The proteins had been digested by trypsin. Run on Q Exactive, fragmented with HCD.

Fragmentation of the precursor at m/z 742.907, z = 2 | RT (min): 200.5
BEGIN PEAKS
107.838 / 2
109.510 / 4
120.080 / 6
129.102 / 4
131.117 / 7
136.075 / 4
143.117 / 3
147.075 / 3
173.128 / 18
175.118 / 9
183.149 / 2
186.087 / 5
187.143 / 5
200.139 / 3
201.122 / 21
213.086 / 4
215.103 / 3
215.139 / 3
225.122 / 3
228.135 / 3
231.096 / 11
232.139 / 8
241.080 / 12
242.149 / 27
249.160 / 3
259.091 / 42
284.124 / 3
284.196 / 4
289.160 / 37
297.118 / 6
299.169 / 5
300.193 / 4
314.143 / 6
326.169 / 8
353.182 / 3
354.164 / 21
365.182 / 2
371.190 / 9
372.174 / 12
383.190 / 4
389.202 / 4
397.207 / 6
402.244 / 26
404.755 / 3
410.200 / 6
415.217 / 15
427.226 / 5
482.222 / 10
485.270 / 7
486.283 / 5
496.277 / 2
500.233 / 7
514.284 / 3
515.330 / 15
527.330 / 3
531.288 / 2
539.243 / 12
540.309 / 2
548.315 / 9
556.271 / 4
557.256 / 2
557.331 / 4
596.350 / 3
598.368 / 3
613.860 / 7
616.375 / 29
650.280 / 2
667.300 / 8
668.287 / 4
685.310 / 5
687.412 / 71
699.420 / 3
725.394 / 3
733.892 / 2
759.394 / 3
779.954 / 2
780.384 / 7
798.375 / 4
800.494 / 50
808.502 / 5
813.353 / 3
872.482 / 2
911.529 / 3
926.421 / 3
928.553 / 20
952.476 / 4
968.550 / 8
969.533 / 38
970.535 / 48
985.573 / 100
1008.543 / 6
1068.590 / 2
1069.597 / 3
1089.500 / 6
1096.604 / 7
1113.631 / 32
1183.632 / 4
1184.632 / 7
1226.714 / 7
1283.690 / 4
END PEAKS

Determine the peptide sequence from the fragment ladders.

The precursor is at m/z 742.907, its charge is 2+, and its neutral mass is 1483.799 Da.

y series from the C-terminal end, starting value H2O + H+ (19.018):
y1 175.118: +156.100 = R
y2 232.139: +57.021 = G
y3 289.160: +57.021 = G
y4 402.244: +113.084 = L/I
y5 515.330: +113.086 = L/I
y6 616.375: +101.045 = T
y7 687.412: +71.037 = A
y8 800.494: +113.082 = L/I
y9 928.553: +128.059 = Q
y10 985.573: +57.020 = G
y11 1113.631: +128.058 = Q
y12 1226.714: +113.083 = L/I
MH+ - last y ion: 258.09 = a mass that would fit E + E

b ladder, starting at 1.007 for a proton, read from the N-terminus:
b2 259.091: +258.084 = a mass that would fit E + E
b3 372.174: +113.083 = L/I
b4 500.233: +128.059 = Q
b5 557.256: +57.023 = G
b6 685.310: +128.054 = Q

What the steps support is {258.084}LQGQLATLLGGR; they leave the rest open. L is written for L/I.

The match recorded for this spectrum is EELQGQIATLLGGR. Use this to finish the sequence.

258.084: EE, 258.085 by calculation
Its calculated mass is 1483.799 Da, and the precursor gives 1483.799.

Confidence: 99%
Assignments:
y(1) +R 175.118
y(2) +G 232.139
y(3) +G 289.160
y(4) +L 402.244
y(5) +L 515.330
y(6) +T 616.375
y(7) +A 687.412
y(8) +I 800.494
y(9) +Q 928.553
y(10) +G 985.573
y(11) +Q 1113.631
y(12) +L 1226.714
y(12)^2 613.860
b(2) +EE 259.091
b(3) +L 372.174
b(4) +Q 500.233
b(5) +G 557.256
b(6) +Q 685.310
y(6)-H2O 598.368
y(9)-NH3 911.529
y(10)-NH3 968.550
y(11)-NH3 1096.604
y(11)-H2O^2 548.315
b(2)-H2O 241.080
b(3)-H2O 354.164
b(4)-H2O 482.222
b(5)-H2O 539.243
b(6)-H2O 667.300
b(6)-NH3 668.287
b(7)-H2O 780.384
b(9)-H2O 952.476
a(2) 231.096
precursor-H2O^2 733.892
internal QG 186.087
internal TL-CO 187.143
internal TL 215.139
internal LGG 228.135
internal LQ 242.149
internal LLG 284.196
internal LQG 299.169
internal QGQ 314.143
internal ELQ-H2O 353.182
internal ELQ 371.190
internal LQGQ 427.226